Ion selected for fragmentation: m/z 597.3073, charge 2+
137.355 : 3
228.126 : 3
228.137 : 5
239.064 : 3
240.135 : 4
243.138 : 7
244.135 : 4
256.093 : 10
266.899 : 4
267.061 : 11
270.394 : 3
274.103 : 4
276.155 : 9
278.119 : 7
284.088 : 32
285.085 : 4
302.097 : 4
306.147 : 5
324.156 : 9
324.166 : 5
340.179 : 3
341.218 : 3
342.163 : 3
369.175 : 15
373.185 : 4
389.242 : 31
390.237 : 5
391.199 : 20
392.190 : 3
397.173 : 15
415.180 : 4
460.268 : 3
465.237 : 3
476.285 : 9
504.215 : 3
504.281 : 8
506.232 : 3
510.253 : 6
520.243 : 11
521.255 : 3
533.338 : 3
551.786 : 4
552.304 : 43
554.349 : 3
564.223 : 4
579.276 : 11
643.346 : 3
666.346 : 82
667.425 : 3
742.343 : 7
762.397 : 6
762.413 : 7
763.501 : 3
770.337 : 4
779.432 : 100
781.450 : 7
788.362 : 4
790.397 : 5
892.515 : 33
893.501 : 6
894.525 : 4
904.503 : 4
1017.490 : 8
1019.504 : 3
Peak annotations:
| m/z | ion |
|---|---|
| 276.155 | y2 |
| 389.242 | y3 |
| 552.304 | y4 |
| 666.346 | y5 |
| 779.432 | y6 |
| 892.515 | y7 |
| 302.097 | b2 |
| 415.180 | b3 |
| 762.397 | y6-NH3 |
| 284.088 | b2-H2O |
| 397.173 | b3-H2O |
| 510.253 | b4-H2O |
| 274.103 | a2 |
| 341.218 | internal ILN |
| 391.199 | internal LNY |
| 504.281 | internal ILNY |
| 520.243 | internal NYLE |
Suggested sequence: ED[Carbamidomethyl]ILNYLEK (confidence 35%); alternatively [Carbamidomethyl]-EDILNYLEK (confidence 35%); alternatively E[Carbamidomethyl]DILNYLEK (confidence 20%)
From protein: Lipoamide acyltransferase component of branched-chain alpha-keto acid dehydrogenase complex, mitochondrial (DBT, P11182)
Taxon: Homo sapiens

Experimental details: Taxon: Homo sapiens. Sample conditions: strain: FreeStyle 293-F; material: cells; treatment: vehicle (DMSO); time: 10 min. Protein cleavage by trypsin.